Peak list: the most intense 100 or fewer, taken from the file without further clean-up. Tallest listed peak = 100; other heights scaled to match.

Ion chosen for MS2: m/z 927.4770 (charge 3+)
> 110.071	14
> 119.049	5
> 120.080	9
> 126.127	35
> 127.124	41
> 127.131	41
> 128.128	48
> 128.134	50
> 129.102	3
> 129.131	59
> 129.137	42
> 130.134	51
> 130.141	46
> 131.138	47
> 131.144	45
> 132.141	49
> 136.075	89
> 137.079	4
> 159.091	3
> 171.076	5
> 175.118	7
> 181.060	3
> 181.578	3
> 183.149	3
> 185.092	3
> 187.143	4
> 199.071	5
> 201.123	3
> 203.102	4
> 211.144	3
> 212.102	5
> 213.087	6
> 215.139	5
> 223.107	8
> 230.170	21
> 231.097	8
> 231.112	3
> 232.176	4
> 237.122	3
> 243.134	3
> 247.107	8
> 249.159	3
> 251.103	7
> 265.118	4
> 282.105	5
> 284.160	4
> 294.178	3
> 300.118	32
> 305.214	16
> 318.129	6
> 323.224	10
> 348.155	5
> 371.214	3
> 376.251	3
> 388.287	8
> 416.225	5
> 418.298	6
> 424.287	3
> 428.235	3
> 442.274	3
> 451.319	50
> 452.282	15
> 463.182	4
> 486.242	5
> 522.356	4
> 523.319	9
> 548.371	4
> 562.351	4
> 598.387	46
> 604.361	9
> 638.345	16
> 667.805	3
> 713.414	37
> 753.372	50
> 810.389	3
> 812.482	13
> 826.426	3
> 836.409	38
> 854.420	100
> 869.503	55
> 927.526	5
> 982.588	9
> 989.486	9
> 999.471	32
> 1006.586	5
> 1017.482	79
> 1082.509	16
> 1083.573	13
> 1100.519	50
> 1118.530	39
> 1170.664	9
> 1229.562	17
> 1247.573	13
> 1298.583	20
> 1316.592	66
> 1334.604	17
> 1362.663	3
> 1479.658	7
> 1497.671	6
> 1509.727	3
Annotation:
120.080: imm(F)
126.127: reporter ion
127.124: reporter ion
127.131: reporter ion
128.128: reporter ion
128.134: reporter ion
129.131: reporter ion
129.137: reporter ion
130.134: reporter ion
130.141: reporter ion
131.138: reporter ion
131.144: reporter ion
132.141: reporter ion
136.075: imm(Y)
137.079: imm(Y) isotope
187.143: TI-CO internal
201.123: IS internal
203.102: TE-CO internal
213.087: TE-H2O internal
215.139: TI internal
223.107: SY-CO internal
231.097: TE internal
237.122: TY-CO internal
247.107: TY-H2O internal
251.103: SY internal
265.118: TY internal
300.118: TES-H2O internal
305.214: whole tag
318.129: TES internal
424.287: a1
451.319: y1
452.282: b1
523.319: b2
598.387: y2
638.345: b3
713.414: y3
753.372: b4
812.482: y4
826.426: a5
836.409: b5-H2O
854.420: b5
869.503: y5
982.588: y6
989.486: a6
999.471: b6-H2O
1017.482: b6
1100.519: b7-H2O
1118.530: b7
1170.664: y8
1229.562: b8-H2O
1247.573: b8
1316.592: b9-H2O
1334.604: b9
1479.658: b10-H2O
1497.671: b10
Best match: [TMTpro]-FADDTYTESYISTIGVDFK[TMTpro]
Estimated probability: 99%
Mods: a TMTpro tag on the N-terminus and a TMTpro tag on K19; Molecular formula: C115[13C]14H192N22[15N]4O41; Calculated monoisotopic mass: 2779.4089 Da; Mass error: +0.1 ppm; Share of listed intensity explained: 86%; Bond coverage: 17 of 18; Stretches of unproven order: S12-T13

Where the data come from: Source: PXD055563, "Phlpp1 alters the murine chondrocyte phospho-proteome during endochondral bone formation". The sample is from Mus musculus. Experimental condition: material: chondrocytes; extract: total protein (unenriched); fraction: 02. Protein digestion was performed with trypsin. The instrument was Orbitrap Fusion Lumos.